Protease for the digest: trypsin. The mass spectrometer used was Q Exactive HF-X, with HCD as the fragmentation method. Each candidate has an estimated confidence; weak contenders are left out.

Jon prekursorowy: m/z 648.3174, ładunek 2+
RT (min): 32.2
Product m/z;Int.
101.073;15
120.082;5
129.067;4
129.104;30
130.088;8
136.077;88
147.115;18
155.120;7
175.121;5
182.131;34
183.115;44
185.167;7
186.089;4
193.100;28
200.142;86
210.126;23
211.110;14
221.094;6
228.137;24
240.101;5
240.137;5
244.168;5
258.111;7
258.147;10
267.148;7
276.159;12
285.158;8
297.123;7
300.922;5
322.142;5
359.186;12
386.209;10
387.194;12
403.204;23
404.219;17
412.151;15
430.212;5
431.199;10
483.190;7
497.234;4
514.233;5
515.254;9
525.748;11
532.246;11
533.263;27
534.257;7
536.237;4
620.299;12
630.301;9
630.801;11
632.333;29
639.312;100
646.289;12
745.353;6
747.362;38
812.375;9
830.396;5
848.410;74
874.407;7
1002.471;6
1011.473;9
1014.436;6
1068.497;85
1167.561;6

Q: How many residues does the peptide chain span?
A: It has 11 residues.

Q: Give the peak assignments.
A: precursor-H2O²⁺ = 639.312; imm(Y) = 136.077; a2 = 200.142; y9 = 1068.497; y7 = 848.410; y6 = 747.362; y1-H2O = 129.104; y5 = 632.333; internal-GY-CO = 193.100; y4 = 533.263; b2 = 228.137; b2-H2O = 210.126; y1 = 147.115; y3 = 404.219; a1 = 101.073; b2-NH3 = 211.110; b6-H2O = 646.289; y3-NH3 = 387.194; y2 = 276.159; b5-NH3 = 532.246; y9-H2O²⁺ = 525.748; y3-H2O = 386.209; y2-H2O = 258.147; b4-NH3 = 431.199; y8 = 1011.473; y4-H2O = 515.254; y1-NH3 = 130.088; b3 = 285.158; internal-EQ = 258.111; b3-H2O = 267.148; b8-H2O = 874.407; b9-H2O = 1002.471; internal-GY = 221.094; y10 = 1167.561; internal-EQ-H2O = 240.101; internal-GYT = 322.142; y7-H2O = 830.396; b4-H2O = 430.212; y8-H2O²⁺ = 497.234

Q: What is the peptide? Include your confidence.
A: QVGYTDVEQEK [99%]

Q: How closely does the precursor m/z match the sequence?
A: The theoretical value, m/z 648.3093, yields a relative error of +12.4 ppm.